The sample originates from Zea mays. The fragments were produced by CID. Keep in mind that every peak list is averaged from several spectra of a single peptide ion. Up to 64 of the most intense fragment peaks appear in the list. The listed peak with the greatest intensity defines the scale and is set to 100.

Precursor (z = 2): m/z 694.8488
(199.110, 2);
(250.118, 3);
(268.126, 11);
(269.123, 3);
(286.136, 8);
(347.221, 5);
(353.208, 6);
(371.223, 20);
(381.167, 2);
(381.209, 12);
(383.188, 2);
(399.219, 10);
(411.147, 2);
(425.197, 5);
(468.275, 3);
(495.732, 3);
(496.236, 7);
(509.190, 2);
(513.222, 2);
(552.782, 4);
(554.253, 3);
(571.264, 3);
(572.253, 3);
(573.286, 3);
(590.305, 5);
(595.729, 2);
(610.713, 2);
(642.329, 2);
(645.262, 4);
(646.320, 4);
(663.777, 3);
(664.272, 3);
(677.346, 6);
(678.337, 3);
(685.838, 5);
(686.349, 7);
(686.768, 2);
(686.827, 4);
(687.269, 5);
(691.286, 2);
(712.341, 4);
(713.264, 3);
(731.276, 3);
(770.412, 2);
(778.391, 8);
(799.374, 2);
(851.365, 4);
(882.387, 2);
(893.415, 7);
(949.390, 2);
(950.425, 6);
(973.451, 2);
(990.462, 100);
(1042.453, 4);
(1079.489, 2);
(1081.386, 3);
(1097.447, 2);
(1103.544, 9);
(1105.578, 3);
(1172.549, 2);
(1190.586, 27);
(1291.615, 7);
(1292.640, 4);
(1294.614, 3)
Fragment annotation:
b2 199.110
b3-H2O 268.126
b3 286.136
y3 347.221
a4 371.223
b4-H2O 381.209
b4 399.219
y9 2+ 495.732
y5-NH3 573.286
y5 590.305
y12 2+ 646.320
y6 677.346
parent-H2O 2+ 685.838
parent-H2O 2+ 13C 686.349
b7 712.341
y7 778.391
b8 799.374
y8 893.415
y9-NH3 973.451
y9 990.462
b10 1042.453
y10 1103.544
y11-H2O 1172.549
y11 1190.586
y12 1291.615
Best candidate: PTSLPDTSQDSIK
Confidence in the match: 0.99
Molecular formula: C58H97N15O24
Matched intensity: 69%
Bond coverage: 9 of 12